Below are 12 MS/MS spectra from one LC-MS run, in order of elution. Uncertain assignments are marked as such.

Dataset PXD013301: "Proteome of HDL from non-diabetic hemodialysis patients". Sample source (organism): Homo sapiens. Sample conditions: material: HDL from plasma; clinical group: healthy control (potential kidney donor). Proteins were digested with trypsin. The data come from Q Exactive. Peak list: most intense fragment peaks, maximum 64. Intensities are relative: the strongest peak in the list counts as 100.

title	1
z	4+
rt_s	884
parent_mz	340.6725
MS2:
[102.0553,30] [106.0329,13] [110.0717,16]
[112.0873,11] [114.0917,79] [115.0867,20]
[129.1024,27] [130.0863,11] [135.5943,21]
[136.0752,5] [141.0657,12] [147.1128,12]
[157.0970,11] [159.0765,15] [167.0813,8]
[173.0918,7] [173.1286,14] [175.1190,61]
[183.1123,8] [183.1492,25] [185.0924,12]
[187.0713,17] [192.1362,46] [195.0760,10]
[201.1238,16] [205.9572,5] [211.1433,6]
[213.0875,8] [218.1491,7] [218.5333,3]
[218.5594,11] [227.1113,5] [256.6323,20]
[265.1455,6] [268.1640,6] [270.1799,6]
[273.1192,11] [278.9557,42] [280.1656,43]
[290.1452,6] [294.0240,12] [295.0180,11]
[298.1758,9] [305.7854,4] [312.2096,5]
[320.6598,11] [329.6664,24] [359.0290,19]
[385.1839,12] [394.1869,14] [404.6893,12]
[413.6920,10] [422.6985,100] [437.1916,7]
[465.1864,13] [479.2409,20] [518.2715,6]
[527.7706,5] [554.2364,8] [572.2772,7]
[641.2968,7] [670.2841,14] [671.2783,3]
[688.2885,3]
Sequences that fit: no peptide assigned

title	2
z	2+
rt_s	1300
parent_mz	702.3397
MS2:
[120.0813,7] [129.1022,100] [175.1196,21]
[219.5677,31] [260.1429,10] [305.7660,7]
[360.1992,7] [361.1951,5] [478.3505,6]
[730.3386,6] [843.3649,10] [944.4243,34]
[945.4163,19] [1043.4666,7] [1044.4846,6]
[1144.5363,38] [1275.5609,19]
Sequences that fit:
1. KMTVTDQVN[Ammonia-loss]C[Carbamidomethyl]PK, 30%
2. KMTVTDQ[Ammonia-loss]VNC[Carbamidomethyl]PK, 10%
These differ only in where the modification sits.
Labelled peaks for the leading candidate: y7 at 843.3649, y8 at 944.4243, y9 at 1043.4666, y10 at 1144.5363, y11 at 1275.5609, b2 at 260.1429, b3 at 361.1951, y1-H2O at 129.1022

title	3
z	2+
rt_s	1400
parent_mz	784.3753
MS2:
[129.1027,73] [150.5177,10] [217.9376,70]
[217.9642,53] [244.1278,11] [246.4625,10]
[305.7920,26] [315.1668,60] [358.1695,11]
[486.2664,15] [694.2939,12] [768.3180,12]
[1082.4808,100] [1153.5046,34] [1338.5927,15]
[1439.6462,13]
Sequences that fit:
1. KTGQAPGFSYTDAN[Ammonia-loss]K, 75%
Labelled peaks: y2 at 244.1278, y3 at 315.1668, y6 at 694.2939, y10 at 1082.4808, y11 at 1153.5046, y13 at 1338.5927, y14 at 1439.6462, b5 at 486.2664, y1-H2O at 129.1027, internal TGQA at 358.1695

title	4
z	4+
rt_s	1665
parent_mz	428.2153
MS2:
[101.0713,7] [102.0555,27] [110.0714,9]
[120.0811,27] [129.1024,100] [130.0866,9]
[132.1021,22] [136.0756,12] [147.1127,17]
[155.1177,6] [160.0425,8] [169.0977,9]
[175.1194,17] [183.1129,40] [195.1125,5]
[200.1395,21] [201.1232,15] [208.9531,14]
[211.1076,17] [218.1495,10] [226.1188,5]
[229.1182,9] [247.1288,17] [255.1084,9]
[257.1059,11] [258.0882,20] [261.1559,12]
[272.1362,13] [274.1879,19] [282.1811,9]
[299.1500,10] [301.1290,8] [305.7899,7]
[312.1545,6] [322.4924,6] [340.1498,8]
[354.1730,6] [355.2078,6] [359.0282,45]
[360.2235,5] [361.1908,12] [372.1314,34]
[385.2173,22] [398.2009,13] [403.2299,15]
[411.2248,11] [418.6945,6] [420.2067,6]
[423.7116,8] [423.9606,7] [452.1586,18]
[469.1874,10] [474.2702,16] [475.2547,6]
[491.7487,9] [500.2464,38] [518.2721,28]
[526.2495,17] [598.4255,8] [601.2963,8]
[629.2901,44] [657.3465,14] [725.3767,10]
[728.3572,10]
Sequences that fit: no reliable match

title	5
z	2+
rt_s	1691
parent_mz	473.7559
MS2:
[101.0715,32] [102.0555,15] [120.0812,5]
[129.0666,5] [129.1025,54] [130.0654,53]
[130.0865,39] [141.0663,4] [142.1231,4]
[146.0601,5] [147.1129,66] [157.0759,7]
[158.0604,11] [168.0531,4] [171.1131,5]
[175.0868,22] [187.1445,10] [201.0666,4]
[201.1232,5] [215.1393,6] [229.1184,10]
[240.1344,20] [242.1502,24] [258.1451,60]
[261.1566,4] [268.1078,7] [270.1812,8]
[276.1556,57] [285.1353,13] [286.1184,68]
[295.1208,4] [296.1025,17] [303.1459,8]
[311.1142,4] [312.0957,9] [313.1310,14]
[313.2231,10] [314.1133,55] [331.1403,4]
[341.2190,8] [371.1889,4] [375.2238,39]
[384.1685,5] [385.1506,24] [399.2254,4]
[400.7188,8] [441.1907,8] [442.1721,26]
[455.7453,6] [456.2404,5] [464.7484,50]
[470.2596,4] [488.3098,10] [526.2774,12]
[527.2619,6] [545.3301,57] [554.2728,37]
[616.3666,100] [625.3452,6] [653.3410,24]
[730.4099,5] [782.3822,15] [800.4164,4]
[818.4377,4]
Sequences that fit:
1. QW[Oxidation]AGLVEK, 90%
Share of listed intensity explained: 72%
Labelled peaks: y1 at 147.1129, y2 at 276.1556, y3 at 375.2238, y4 at 488.3098, y5 at 545.3301, y6 at 616.3666, y7 at 818.4377, b2 at 331.1403, y1-H2O at 129.1025, y1-NH3 at 130.0865, y2-H2O at 258.1451, y7-H2O 2+ at 400.7188, b2-H2O at 313.1310, b2-NH3 at 314.1133, b3-H2O at 384.1685, b3-NH3 at 385.1506, b4-H2O at 441.1907, b4-NH3 at 442.1721, b5-H2O at 554.2728, b6-H2O at 653.3410, b7-H2O at 782.3822, a1 at 101.0715, a2 at 303.1459, precursor-H2O 2+ at 464.7484, internal AG at 129.0666, internal GL at 171.1131, internal VE-CO at 201.1232, internal VE at 229.1184, internal AGL at 242.1502, internal GLV at 270.1812, internal AGLV at 341.2190, internal GLVE at 399.2254, imm E at 102.0555

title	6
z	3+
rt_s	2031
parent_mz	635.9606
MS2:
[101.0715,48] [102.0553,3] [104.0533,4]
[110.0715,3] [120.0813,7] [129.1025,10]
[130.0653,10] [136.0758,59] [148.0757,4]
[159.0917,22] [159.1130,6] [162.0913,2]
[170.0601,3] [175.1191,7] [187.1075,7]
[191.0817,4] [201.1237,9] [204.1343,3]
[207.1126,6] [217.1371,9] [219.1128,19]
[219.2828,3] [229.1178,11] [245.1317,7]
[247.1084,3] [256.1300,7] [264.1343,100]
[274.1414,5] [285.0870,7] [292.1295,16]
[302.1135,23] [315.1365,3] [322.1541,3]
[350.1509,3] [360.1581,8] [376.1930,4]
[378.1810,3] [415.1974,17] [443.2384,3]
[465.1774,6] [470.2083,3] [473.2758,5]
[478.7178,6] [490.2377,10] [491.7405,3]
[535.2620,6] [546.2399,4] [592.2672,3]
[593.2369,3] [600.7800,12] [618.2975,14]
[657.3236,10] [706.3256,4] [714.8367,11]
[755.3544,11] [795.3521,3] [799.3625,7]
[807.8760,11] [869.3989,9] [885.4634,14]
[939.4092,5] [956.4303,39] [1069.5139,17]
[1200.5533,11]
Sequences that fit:
1. [Carbamidomethyl]-AYWDIMISNHQNSNR, 65%
Labelled peaks: y1 at 175.1191, y3 at 376.1930, y4 at 490.2377, y5 at 618.2975, y6 at 755.3544, y6 2+ at 378.1810, y7 at 869.3989, y8 at 956.4303, y8 2+ at 478.7178, y9 at 1069.5139, y9 2+ at 535.2620, y10 at 1200.5533, y10 2+ at 600.7800, y11 2+ at 657.3236, y12 2+ at 714.8367, y13 2+ at 807.8760, b2 at 292.1295, b4 at 593.2369, b5 at 706.3256, y8-NH3 at 939.4092, y8-NH3 2+ at 470.2083, y10-NH3 2+ at 592.2672, y13-NH3 2+ at 799.3625, a1 at 101.0715, a2 at 264.1343, internal IS at 201.1237, internal IM-CO at 217.1371, internal DI at 229.1178, internal IM at 245.1317, internal WD at 302.1135, internal YW-CO at 322.1541, internal YW at 350.1509, internal DIM at 360.1581, internal WDI at 415.1974, internal YWD at 465.1774, internal WDIM at 546.2399, imm M at 104.0533, imm H at 110.0715, imm Y at 136.0758, imm W at 159.0917

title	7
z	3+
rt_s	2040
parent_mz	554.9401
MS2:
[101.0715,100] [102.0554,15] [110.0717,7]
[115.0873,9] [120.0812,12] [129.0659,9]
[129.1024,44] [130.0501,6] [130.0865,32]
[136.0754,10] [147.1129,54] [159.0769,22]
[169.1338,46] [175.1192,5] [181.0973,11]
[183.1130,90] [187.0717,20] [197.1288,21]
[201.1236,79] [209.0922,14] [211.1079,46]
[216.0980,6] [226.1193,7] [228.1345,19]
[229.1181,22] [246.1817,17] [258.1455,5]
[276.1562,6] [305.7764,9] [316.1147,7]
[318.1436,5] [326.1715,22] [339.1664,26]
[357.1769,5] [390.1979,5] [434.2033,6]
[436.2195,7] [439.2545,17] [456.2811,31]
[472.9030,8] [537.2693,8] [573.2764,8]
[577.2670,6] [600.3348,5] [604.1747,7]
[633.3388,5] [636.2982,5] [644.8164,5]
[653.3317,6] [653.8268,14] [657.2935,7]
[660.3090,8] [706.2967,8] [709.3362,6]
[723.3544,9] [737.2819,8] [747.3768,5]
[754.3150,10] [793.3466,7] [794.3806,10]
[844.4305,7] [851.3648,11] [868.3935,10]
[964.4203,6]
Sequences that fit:
1. EVQPVELPNC[Carbamidomethyl]NLVK plus an aluminium ion in place of three protons (+23.958 Da), site not determined, 90%
Labelled peaks: y1 at 147.1129, y2 at 246.1817, y5 at 633.3388, y6 at 747.3768, y7 at 844.4305, y11 2+ at 653.8268, b2 at 229.1181, b3 at 357.1769, b6 at 706.2967, y1-H2O at 129.1024, y1-NH3 at 130.0865, y4-NH3 at 456.2811, y11-H2O 2+ at 644.8164, y12-NH3 2+ at 709.3362, b2-H2O at 211.1079, b3-H2O at 339.1664, b4-H2O at 436.2195, a1 at 102.0554, a2 at 201.1236, imm Q at 101.0715

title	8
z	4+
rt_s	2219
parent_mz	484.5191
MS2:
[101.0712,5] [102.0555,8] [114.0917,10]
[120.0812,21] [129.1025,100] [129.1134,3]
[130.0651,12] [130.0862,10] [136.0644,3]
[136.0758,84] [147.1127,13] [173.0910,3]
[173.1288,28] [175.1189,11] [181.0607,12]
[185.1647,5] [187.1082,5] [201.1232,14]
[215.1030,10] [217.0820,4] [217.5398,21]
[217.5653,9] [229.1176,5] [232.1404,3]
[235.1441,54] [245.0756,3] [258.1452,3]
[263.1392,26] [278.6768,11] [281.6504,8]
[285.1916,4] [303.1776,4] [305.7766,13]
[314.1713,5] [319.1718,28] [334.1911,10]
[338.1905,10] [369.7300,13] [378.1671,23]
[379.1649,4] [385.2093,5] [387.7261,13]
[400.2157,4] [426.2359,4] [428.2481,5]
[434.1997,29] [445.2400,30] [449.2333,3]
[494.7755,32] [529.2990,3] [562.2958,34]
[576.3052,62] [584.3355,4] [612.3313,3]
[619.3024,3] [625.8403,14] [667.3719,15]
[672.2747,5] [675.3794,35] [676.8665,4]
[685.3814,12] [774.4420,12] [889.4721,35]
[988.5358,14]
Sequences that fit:
1. [Carbamidomethyl]-VKDLATVYVDVLKDSGR, 50%
2. VK[Carbamidomethyl]DLATVYVDVLKDSGR, 20%
These differ only in where the modification sits.
Labelled peaks for the leading candidate: y1 at 175.1189, y2 at 232.1404, y3 at 319.1718, y4 at 434.1997, y5 at 562.2958, y5 2+ at 281.6504, y6 at 675.3794, y6 2+ at 338.1905, y7 at 774.4420, y7 2+ at 387.7261, y8 at 889.4721, y8 2+ at 445.2400, y9 at 988.5358, y9 2+ at 494.7755, y10 2+ at 576.3052, y11 2+ at 625.8403, b2 at 285.1916, b3 at 400.2157, b5 at 584.3355, b6 at 685.3814, b6-H2O at 667.3719, b6-H2O 2+ at 334.1911, a1 at 129.1025, internal AT at 173.0910, internal TV-CO at 173.1288, internal VD-CO at 187.1082, internal TV at 201.1232, internal VD at 215.1030, internal DL at 229.1176, internal VY-CO at 235.1441, internal VY at 263.1392, internal VDV at 314.1713, internal YVD at 378.1671, internal KDLA at 428.2481, imm R at 129.1134, imm Y at 136.0758

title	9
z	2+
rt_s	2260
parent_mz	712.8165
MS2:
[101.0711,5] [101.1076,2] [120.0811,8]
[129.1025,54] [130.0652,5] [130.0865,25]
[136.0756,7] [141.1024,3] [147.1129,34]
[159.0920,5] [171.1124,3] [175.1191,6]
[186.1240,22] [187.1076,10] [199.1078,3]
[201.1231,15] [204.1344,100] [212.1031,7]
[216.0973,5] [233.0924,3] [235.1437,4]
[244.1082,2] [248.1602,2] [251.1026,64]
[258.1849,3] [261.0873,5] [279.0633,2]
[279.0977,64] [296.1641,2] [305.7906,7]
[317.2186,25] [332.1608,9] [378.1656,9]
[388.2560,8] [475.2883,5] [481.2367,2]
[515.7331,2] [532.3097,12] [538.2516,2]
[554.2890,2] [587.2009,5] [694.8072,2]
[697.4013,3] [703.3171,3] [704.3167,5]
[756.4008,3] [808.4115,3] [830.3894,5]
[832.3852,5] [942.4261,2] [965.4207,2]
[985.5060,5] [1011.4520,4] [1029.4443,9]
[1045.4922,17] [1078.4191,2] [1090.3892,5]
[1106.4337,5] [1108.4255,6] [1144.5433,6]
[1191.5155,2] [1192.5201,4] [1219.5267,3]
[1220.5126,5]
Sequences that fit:
1. DYVSQFEGSALGK plus an aluminium ion in place of three protons (+23.958 Da), site not determined, 90%
Labelled peaks: y1 at 147.1129, y2 at 204.1344, y3 at 317.2186, y4 at 388.2560, y5 at 475.2883, y6 at 532.3097, y8 at 832.3852, b2 at 279.0977, b3 at 378.1656, b10 at 1108.4255, y1-H2O at 129.1025, y1-NH3 at 130.0865, y2-H2O at 186.1240, y2-NH3 at 187.1076, y9-H2O at 942.4261, b2-H2O at 261.0873, a2 at 251.1026, internal LG at 171.1124, internal SQ at 216.0973, imm Q at 101.0711, imm K at 101.1076, imm F at 120.0811, imm Y at 136.0756

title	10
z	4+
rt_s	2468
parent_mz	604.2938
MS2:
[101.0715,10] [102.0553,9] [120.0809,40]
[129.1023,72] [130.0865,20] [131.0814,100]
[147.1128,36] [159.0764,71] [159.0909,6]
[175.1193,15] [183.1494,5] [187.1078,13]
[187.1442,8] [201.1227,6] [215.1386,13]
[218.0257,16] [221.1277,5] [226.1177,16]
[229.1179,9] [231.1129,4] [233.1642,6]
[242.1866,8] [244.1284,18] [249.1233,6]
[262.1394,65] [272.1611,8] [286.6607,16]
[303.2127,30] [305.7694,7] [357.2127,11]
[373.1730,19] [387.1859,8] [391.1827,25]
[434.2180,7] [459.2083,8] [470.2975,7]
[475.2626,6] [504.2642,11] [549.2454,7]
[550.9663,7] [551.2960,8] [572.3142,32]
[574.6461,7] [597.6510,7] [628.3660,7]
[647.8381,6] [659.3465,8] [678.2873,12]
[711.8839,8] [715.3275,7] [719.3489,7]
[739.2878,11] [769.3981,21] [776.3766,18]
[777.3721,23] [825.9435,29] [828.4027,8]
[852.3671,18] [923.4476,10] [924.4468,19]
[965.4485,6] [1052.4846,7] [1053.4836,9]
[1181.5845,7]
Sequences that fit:
1. DKDQEVLLQTFLDDASPGDKR plus an aluminium ion in place of three protons (+23.958 Da), site not determined, 40%
Labelled peaks: y1 at 175.1193, y2 at 303.2127, y4 at 475.2626, y4 3+ at 159.0909, y5 at 572.3142, y5 2+ at 286.6607, y6 at 659.3465, b2 at 244.1284, b6 at 739.2878, b7 at 852.3671, b8 at 965.4485, b2-H2O at 226.1177, b12-NH3 2+ at 719.3489, b13-H2O 2+ at 776.3766, imm Q at 101.0715, imm E at 102.0553, imm F at 120.0809

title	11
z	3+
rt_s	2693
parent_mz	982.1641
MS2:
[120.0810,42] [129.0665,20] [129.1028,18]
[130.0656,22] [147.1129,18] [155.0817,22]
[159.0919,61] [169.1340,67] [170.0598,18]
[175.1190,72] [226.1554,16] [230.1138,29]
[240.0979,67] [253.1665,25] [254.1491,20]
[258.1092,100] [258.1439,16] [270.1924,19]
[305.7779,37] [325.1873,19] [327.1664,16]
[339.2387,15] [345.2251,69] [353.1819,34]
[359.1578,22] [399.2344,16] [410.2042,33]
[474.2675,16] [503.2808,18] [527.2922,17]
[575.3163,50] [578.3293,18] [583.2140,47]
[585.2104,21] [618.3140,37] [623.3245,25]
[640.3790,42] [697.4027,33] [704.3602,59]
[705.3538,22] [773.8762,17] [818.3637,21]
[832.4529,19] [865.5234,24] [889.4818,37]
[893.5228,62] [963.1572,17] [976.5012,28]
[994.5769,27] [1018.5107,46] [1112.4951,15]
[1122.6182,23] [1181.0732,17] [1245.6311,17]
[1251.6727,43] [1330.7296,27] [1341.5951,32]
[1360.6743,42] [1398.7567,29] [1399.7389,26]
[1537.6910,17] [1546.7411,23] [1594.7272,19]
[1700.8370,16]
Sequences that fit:
1. LREQLGPVTQEFWDNLE[Carbamidomethyl]KETEGLR, 35%
2. LREQLGPVTQEFWDNLEK[Carbamidomethyl]ETEGLR, 35%
These differ only in where the modification sits.
Labelled peaks for the leading candidate: y1 at 175.1190, y3 at 345.2251, y4 at 474.2675, y5 at 575.3163, y6 at 704.3602, y7 at 832.4529, y8 at 1018.5107, y10 at 1245.6311, y10 2+ at 623.3245, y11 at 1360.6743, y12 at 1546.7411, y12 2+ at 773.8762, b2 at 270.1924, b3 at 399.2344, b4 at 527.2922, b5 at 640.3790, b6 at 697.4027, b8 at 893.5228, b9 at 994.5769, b10 at 1122.6182, b11 at 1251.6727, b12 at 1398.7567, b2-NH3 at 253.1665, a8 at 865.5234, precursor-NH3 3+ at 976.5012, internal GP at 155.0817, internal TQ at 230.1138, internal EQ-H2O at 240.0979, internal GPV at 254.1491, internal EQ at 258.1092, internal KE at 258.1439, internal TQE at 359.1578, imm F at 120.0810, imm W at 159.0919

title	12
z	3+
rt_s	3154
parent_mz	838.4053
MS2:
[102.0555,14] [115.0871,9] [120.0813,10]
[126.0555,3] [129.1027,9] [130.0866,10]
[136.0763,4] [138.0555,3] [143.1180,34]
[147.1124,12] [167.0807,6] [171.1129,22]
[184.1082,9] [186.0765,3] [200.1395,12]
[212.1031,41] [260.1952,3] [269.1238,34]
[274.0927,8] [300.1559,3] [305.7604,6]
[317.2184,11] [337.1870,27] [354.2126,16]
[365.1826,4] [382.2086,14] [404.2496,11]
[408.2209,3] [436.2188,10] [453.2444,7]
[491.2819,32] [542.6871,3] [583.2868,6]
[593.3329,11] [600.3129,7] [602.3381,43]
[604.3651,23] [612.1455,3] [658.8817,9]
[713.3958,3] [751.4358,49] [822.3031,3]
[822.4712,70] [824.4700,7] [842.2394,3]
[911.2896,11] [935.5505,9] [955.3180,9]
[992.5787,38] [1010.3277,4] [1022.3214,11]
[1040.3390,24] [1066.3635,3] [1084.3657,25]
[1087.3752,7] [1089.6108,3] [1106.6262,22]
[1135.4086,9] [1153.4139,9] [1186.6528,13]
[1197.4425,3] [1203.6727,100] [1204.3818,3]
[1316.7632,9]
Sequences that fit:
1. GIETGSEDLEILPNGLAFISSGLK + an iron(III) ion in place of three protons (+52.911 Da) (site open), 90%
Labelled peaks: y1 at 147.1124, y2 at 260.1952, y3 at 317.2184, y4 at 404.2496, y5 at 491.2819, y6 at 604.3651, y7 at 751.4358, y8 at 822.4712, y9 at 935.5505, y10 at 992.5787, y11 at 1106.6262, y12 at 1203.6727, y12 2+ at 602.3381, y13 at 1316.7632, y13 2+ at 658.8817, b2 at 171.1129, b3 at 300.1559, b8 at 842.2394, b9 at 955.3180, b10 at 1084.3657, b11 at 1197.4425, y1-H2O at 129.1027, y1-NH3 at 130.0866, y12-NH3 at 1186.6528, y12-H2O 2+ at 593.3329, b10-H2O at 1066.3635, a2 at 143.1180, internal PN-CO at 184.1082, internal PN at 212.1031, internal PNG at 269.1238, internal LPNG at 382.2086, internal PNGLA at 453.2444, internal PNGLAF at 600.3129, imm E at 102.0555, imm F at 120.0813